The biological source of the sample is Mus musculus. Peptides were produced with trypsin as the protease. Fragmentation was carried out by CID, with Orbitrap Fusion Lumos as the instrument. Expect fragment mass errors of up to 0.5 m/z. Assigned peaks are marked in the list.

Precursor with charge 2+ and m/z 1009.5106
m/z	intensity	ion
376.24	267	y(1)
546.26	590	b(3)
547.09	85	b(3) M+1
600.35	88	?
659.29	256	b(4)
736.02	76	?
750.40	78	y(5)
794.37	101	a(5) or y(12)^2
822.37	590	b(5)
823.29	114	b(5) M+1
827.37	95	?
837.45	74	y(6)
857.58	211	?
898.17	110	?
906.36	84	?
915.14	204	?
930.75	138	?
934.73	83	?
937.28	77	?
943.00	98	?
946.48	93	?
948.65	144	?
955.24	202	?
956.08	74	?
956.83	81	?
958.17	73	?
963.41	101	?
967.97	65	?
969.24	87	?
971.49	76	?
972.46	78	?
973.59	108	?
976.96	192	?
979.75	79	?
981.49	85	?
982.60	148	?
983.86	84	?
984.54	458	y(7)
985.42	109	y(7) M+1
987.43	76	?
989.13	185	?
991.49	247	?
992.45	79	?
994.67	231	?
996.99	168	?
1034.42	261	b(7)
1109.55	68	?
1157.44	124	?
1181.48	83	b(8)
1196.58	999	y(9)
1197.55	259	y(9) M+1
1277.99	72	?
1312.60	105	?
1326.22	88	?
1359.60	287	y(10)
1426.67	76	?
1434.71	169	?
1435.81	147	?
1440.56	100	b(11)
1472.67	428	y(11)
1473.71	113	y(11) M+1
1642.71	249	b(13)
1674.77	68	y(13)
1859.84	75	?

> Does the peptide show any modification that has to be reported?
Yes, namely a TMT 6/10/11-plex tag on the N-terminus and a TMT 6/10/11-plex tag on K14.

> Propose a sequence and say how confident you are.
* [+229.1629]-NSDLYPDFSTASDK[+229.1629]	99%

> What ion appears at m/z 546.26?
mz=546.26; ion=b(3); description=the first 3 residues (NSD), charge 1+

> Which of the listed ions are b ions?
b3, b4, b5, b7, b8, b11 and b13.

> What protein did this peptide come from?
Carbonic anhydrase 12 (Ca12, Q8CI85), residues 151 to 164; number of other genes with the same peptide: 1.

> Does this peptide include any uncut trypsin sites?
No missed sites.